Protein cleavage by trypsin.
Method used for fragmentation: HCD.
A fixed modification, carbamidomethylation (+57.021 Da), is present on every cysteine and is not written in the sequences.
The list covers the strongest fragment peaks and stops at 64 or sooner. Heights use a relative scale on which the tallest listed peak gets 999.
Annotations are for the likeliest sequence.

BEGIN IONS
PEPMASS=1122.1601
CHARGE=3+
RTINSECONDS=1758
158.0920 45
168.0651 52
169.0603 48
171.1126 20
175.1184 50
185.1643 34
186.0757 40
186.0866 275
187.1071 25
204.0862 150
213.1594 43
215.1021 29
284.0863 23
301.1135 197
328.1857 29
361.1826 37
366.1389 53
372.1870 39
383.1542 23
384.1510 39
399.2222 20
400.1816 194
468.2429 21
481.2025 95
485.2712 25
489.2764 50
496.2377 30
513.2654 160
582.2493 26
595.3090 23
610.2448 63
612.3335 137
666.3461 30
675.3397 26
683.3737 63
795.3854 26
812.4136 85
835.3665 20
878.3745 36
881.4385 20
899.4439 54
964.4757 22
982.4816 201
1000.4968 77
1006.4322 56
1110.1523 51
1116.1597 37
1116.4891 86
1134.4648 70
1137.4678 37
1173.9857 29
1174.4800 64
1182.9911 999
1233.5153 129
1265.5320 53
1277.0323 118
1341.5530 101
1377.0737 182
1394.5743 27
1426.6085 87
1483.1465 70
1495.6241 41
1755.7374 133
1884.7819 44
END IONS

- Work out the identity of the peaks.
  175.12 -> y1, 361.18 -> y3, 489.28 -> y4, 675.34 -> y6, 835.37 -> y7, 1006.43 -> y9, 1137.47 -> y10, 1265.53 -> y11, 1394.57 -> y12, 1495.62 -> y13, 1755.74 -> y15, 878.37 -> y15(2+), 1884.78 -> y16, 1134.46 -> y20(2+), 1182.99 -> y21(2+), 1233.52 -> y22(2+), 1277.03 -> y23(2+), 1341.55 -> y24(2+), 1377.07 -> y25(2+), 1426.61 -> y26(2+), 1483.15 -> y27(2+), 186.09 -> b2, 301.11 -> b3, 400.18 -> b4, 513.27 -> b5, 612.33 -> b6, 683.37 -> b7, 812.41 -> b8, 899.44 -> b9, 1000.50 -> b10, 1173.99 -> y21-H2O(2+), 1174.48 -> y21-NH3(2+), 169.06 -> b2-NH3, 284.09 -> b3-NH3, 383.15 -> b4-NH3, 496.24 -> b5-NH3, 595.31 -> b6-NH3, 666.35 -> b7-NH3, 795.39 -> b8-NH3, 881.44 -> b9-H2O, 982.48 -> b10-H2O, 158.09 -> a2, 372.19 -> a4, 485.27 -> a5, 1116.16 -> prec-H2O(3+), 1116.49 -> prec-NH3(3+), 171.11 -> internal-VA, 185.16 -> internal-VL-CO, 187.11 -> internal-DV-CO, 213.16 -> internal-VL, 215.10 -> internal-DV, 328.19 -> internal-DVL, 384.15 -> internal-PGND, 399.22 -> internal-ADVL, 481.20 -> internal-PPGND, 610.24 -> internal-PPGNDE

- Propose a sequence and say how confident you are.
  NADVLVAESTPPGNDEPYTEQMGNCGEKGER
Conf.: very high, 99%

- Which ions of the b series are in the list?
  b2, b3, b4, b5, b6, b7, b8, b9 and b10.

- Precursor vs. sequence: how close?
  A theoretical m/z of 1122.1613 puts the error at -1.0 ppm.